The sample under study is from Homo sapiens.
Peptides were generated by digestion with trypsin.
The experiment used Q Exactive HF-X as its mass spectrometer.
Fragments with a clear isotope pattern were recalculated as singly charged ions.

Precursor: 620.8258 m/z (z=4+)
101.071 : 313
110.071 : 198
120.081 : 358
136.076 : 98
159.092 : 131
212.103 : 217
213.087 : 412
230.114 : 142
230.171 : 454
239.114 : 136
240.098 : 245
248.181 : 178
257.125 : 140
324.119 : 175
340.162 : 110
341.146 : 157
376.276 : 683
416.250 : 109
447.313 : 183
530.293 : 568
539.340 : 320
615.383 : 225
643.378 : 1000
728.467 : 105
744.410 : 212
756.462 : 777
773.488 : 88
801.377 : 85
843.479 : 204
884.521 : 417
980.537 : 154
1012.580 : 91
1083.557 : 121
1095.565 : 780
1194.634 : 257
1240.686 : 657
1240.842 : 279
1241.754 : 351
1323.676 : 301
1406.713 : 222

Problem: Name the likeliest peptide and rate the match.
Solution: {"(+229.16)-EGTINVHDVETQFNQYK(+229.16)": "confident"}

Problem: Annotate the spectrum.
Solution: [(101.071, "Imm-Q"), (110.071, "Imm-H"), (120.081, "Imm-F"), (136.076, "Imm-Y"), (230.171, "whole tag"), (376.276, "y_1"), (539.340, "y_2"), (744.410, "b_5"), (843.479, "b_6"), (980.537, "b_7"), (1095.565, "b_8"), (1194.634, "b_9"), (1323.676, "b_10"), (1406.713, "b_11-18")]

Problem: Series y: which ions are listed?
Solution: y1 and y2.

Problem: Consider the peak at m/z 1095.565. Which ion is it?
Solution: At m/z 1095.565 the ion is b_8, which denotes the first 8 residues (EGTINVHD), charge 1+.

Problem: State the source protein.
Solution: Mucin-1 (MUC1, P15941), residues 1109 to 1125.

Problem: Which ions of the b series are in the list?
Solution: b5, b6, b7, b8, b9 and b10.